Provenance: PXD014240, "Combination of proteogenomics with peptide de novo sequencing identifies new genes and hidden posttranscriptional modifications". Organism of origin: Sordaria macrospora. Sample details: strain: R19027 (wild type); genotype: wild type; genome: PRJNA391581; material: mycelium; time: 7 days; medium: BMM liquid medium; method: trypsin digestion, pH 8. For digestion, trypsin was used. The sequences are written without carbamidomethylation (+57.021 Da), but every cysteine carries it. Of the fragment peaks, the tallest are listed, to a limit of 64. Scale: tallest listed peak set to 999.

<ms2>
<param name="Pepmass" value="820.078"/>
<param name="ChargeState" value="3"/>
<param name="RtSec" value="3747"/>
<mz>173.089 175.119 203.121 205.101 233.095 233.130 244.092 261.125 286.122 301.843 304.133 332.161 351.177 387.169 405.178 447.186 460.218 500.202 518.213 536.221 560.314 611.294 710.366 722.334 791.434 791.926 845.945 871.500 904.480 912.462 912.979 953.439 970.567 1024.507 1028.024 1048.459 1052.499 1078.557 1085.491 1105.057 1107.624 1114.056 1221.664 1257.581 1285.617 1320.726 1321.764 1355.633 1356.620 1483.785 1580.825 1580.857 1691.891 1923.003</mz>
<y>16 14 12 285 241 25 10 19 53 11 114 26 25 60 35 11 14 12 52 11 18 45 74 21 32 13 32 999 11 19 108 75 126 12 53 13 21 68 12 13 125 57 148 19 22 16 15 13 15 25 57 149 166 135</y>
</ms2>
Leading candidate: TMATMVDQPYVNHVPTLTGGIGR
Posterior probability: 99%
Next best: none
Mods: none
Theoretical neutral mass: 2457.2145 Da
Intensity explained: 80%
Bond coverage: 15 of 22
Protein match: Carboxymethylenebutenolidase (SMACR_07279, A0A8S8ZN25)
Protein positions: 291-313
Protein's organism: Sordaria macrospora
Order taken from the database: T1-M2, D7-Q8, P15-L17, T18-I21
Peak labels:
* 175.12 = y1
* 205.10 = a2
* 233.10 = b2
* 233.13 = int. PY-CO
* 244.09 = int. DQ
* 261.13 = int. PY
* 286.12 = b3-H2O
* 304.13 = b3
* 332.16 = int. TMV
* 351.18 = int. VNH
* 387.17 = b4-H2O
* 405.18 = b4
* 518.21 = b5-H2O
* 536.22 = b5
* 560.31 = y6
* 611.29 = int. PYVNH
* 845.95 = y16-H2O++
* 871.50 = y9
* 912.46 = y17++
* 970.57 = y10
* 1107.62 = y11
* 1114.06 = b21++
* 1221.66 = y12
* 1320.73 = y13
* 1483.79 = y14
* 1580.86 = y15
* 1691.89 = y16-NH3
* 1923.00 = y18